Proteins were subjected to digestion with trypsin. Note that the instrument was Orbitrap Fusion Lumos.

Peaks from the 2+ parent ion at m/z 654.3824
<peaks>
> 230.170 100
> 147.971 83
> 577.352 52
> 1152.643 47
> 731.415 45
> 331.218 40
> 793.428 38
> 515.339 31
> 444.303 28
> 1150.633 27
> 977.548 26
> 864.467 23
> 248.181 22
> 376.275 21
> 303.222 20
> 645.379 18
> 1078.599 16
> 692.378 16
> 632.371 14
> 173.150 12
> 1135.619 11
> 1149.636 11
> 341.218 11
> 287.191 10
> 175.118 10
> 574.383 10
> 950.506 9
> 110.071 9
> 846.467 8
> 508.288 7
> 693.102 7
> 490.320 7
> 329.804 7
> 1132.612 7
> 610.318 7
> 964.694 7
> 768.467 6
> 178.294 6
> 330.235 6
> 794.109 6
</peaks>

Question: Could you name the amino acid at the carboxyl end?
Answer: Lysine, written K.

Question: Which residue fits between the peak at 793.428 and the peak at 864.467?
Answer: For a gap of 71.039, the match is alanine (A), with residue mass 71.037.

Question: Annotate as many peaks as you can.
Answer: 376.28 y1, 490.32 y2, 577.35 y3, 692.38 y4, 793.43 y5, 864.47 y6, 977.55 y7, 331.22 b1, 444.30 b2, 515.34 b3, 731.42 b5, 303.22 a1, 645.38 precursor-H2O 2+, 230.17 whole tag

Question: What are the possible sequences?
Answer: (tmt)-TLATDSNK(tmt), secure

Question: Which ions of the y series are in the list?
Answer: y1, y2, y3, y4, y5, y6 and y7.

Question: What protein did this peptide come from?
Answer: Interferon-related developmental regulator 2 (HYAL3, A0A8P0PCN8), residues 489 to 496 (not unique: other genes encoding it, 1).

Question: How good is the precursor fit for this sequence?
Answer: We calculate m/z 654.3822, so the error is +0.3 ppm.